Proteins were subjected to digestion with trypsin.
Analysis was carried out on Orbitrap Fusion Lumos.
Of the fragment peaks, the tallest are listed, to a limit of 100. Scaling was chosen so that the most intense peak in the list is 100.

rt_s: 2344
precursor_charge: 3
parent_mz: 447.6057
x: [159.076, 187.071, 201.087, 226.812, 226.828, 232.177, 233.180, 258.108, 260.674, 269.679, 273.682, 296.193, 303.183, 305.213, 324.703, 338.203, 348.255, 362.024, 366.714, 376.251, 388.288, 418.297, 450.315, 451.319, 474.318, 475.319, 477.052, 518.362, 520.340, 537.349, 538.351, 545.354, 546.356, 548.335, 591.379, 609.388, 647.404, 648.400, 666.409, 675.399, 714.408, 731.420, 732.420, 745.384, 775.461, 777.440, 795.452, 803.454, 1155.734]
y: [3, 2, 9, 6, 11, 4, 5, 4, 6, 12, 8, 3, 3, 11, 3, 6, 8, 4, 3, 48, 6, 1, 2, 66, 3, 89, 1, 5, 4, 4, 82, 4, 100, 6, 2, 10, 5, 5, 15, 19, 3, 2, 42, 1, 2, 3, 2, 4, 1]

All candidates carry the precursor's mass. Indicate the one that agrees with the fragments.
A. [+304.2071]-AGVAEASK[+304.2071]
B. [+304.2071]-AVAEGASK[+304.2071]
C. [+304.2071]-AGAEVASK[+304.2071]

Choose B, [+304.2071]-AVAEGASK[+304.2071]. b and y ion matches: 7 for A, 12 for B and 7 for C.

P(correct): 0.99
Annotation: 159.08 is internal AS; 187.07 is internal EG; 201.09 is internal AE; 258.11 is internal AEG; 260.67 is y2-H2O²⁺; 269.68 is y2²⁺; 296.19 is y3-H2O²⁺; 305.21 is tag ion; 324.70 is y4-H2O²⁺; 348.26 is a1; 376.25 is b1; 451.32 is y1; 475.32 is b2; 518.36 is a3; 520.34 is y2-H2O; 538.35 is y2; 546.36 is b3; 591.38 is y3-H2O; 609.39 is y3; 647.40 is a4; 648.40 is y4-H2O; 666.41 is y4; 675.40 is b4; 714.41 is b5-H2O; 732.42 is b5; 775.46 is a6; 777.44 is y5-H2O; 795.45 is y5; 803.45 is b6